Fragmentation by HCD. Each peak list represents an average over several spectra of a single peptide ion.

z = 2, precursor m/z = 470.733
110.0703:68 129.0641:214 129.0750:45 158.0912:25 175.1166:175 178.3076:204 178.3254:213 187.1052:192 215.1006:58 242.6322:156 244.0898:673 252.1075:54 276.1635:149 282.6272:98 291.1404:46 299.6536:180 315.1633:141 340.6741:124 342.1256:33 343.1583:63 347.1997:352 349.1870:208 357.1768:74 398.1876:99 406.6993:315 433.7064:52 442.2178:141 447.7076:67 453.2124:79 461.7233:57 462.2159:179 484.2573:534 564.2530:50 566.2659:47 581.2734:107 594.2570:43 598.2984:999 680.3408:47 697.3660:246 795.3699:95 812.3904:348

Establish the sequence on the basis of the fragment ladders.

The precursor's neutral mass is 939.451 Da, given m/z 470.733 and charge 2+.

y series read C-terminus first; origin at water plus a proton (19.018):
y1 175.1166: +156.0988 = R
y2 276.1635: +101.0469 = T
y3 347.1997: +71.0362 = A
y4 484.2573: +137.0576 = H
y5 598.2984: +114.0411 = N
y6 697.3660: +99.0676 = V
y7 812.3904: +115.0244 = D
The gap from the last y ion to the whole peptide (MH+) is 128.07, which corresponds to possibly Q, or A + G (order not shown)

The b series is read from the N-terminus and starts from a proton (1.007):
b(n) 129.0641: +128.0568 = possibly Q, or A + G (order not shown)
b(n) 244.0898: +115.0257 = D
b(n) 343.1583: +99.0685 = V
b(n) 594.2570: +251.0987 = possibly H + N (order not shown)
How far from the last b ion to MH+ minus water? 328.19 = an unresolved gap

Sequence with mass gaps: <gap 128.0568>DVNHATR.

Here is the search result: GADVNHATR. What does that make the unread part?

The gap of 128.0568 is GA, calculated 128.059.
Calculated mass 939.452 Da; observed 939.451 Da.

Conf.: almost certain, 99%
Marked peaks: [(110.0703, "H immonium"), (129.0641, "b2"), (158.0912, "y1-17"), (175.1166, "y1"), (187.1052, "int(DV-28)"), (215.1006, "int(DV)"), (242.6322, "y4^2+"), (244.0898, "b3"), (252.1075, "int(NH)"), (276.1635, "y2"), (291.1404, "y5-17^2+"), (299.6536, "y5^2+"), (315.1633, "a4"), (340.6741, "y6-17^2+"), (343.1583, "b4"), (347.1997, "y3"), (349.1870, "y6^2+"), (398.1876, "y7-17^2+"), (406.6993, "y7^2+"), (433.7064, "y8-17^2+"), (442.2178, "y8^2+"), (461.7233, "prec-18^2+"), (462.2159, "prec-17^2+"), (484.2573, "y4"), (566.2659, "a6"), (581.2734, "y5-17"), (594.2570, "b6"), (598.2984, "y5"), (680.3408, "y6-17"), (697.3660, "y6"), (795.3699, "y7-17"), (812.3904, "y7")]